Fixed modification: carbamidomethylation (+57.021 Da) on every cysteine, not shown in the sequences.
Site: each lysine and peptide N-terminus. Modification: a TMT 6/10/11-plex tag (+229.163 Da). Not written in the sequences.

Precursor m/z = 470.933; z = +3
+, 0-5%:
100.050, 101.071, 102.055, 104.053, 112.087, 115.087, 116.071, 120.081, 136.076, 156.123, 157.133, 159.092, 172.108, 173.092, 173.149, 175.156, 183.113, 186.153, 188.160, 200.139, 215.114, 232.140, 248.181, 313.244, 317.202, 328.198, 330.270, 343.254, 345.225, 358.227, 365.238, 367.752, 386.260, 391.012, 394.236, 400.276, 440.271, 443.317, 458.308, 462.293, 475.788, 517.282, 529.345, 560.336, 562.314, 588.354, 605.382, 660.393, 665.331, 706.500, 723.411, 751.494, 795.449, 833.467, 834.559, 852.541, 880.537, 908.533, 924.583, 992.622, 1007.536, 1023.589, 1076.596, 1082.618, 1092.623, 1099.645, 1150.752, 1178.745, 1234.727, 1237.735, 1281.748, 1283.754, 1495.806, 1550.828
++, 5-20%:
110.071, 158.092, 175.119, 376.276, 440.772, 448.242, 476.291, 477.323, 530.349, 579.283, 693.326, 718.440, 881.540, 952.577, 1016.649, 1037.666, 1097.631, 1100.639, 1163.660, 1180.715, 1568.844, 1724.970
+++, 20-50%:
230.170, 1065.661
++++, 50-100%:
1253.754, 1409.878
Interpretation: SMMNLQTK
Posterior probability: 0.90
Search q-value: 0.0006
Residues whose order the peaks leave open: none
Fragment ions: 230.170 [whole tag]; 693.326 [b4]; 448.242 [b2]; 477.323 [y2]; 376.276 [y1]; 579.283 [b3]; 317.202 [b1]; 104.053 [immonium M]; 588.354 [y3-NH3]; 605.382 [y3]; 665.331 [a4]; 101.071 [immonium Q]

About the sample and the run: Species of origin: Homo sapiens. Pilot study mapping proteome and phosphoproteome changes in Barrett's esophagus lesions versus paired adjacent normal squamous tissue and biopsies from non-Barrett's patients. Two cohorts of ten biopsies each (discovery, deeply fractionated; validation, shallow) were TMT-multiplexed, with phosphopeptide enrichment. Conditions of this sample: material: esophageal biopsy; multiplexed: Barrett's esophagus, paired adjacent normal and non-Barrett's control biopsies. The proteins were cleaved with trypsin. For these measurements the instrument was Q Exactive HF-X. Peaks come from MaxQuant's processed lists, in which most multiply charged fragments are given as 1+.